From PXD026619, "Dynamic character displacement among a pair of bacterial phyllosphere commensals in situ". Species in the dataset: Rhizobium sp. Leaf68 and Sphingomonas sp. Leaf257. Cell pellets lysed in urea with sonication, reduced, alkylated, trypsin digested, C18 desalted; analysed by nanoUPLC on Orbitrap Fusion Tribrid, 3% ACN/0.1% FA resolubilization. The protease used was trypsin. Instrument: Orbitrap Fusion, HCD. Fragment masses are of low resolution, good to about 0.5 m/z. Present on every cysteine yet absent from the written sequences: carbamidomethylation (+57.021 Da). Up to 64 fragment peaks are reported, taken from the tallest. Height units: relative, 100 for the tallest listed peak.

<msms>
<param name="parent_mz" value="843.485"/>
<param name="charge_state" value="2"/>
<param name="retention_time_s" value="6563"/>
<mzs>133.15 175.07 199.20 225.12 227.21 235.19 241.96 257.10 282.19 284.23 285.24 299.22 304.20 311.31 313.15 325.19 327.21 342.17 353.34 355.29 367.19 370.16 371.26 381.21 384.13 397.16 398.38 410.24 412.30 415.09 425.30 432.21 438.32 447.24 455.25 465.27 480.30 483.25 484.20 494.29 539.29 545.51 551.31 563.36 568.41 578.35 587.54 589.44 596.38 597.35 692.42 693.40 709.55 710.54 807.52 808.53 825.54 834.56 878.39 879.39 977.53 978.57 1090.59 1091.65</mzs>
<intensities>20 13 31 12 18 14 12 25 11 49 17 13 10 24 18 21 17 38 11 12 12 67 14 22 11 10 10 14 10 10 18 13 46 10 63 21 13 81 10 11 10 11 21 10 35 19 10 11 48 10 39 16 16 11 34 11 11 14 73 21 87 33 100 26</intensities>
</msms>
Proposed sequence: LLGAGAIIVADFIQER (0.99)
Mods: none; Chemical formula: C77H128N20O22; Backbone bonds with an ion: 13 of 15; Neutral mass: 1684.955 Da
Peak assignments:
175.07	y1
199.20	a2
227.21	b2
284.23	b3
304.20	y2
327.21	a4
355.29	b4
412.30	b5
432.21	y3
465.27	b6-H2O
483.25	b6
484.20	b6 iso1
568.41	a7
578.35	b7-H2O
596.38	b7
597.35	b7 iso1
692.42	y5
693.40	y5 iso1
709.55	b8
807.52	y6
834.56	prec-H2O^2
878.39	y7
879.39	y7 iso1
977.53	y8
978.57	y8 iso1
1090.59	y9
1091.65	y9 iso1